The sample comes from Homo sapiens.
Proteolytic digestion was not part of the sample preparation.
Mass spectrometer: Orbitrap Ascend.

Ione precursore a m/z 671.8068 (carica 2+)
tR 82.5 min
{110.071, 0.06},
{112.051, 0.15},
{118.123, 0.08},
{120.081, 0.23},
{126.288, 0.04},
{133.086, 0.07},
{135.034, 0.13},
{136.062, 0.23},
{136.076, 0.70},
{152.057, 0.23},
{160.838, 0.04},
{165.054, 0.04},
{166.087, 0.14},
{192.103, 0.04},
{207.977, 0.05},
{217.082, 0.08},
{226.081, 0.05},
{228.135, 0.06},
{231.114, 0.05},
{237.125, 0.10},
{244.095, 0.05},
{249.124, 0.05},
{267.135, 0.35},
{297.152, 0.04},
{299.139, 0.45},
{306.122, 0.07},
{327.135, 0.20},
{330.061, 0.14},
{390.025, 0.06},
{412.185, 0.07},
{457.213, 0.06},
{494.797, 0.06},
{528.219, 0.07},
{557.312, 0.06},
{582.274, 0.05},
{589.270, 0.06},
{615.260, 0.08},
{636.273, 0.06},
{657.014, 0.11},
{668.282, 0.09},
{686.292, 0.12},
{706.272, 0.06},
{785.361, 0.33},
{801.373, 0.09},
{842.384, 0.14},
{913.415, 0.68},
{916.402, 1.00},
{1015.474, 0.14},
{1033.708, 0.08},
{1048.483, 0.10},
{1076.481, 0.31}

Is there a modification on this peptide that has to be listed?
None.

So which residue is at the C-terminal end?
The residue is phenylalanine (F).

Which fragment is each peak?
y1	166.087
y2	267.135
b2	244.095
b4	528.219
b5	615.260
b6	686.292
b7	785.361
b8	842.384
b9	913.415
b9(2+)	457.213
b10	1076.481
b11(2+)	589.270
y2-H2O	249.124
y3-H2O	412.185
b2-H2O	226.081
b6-H2O	668.282
a10	1048.483
AVG internal	228.135
immonium H	110.071
immonium F	120.081
immonium Y	136.076

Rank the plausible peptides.
NEFHSAVGAYTF (secure)

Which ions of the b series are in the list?
b2, b4, b5, b6, b7, b8, b9, b10 and b11.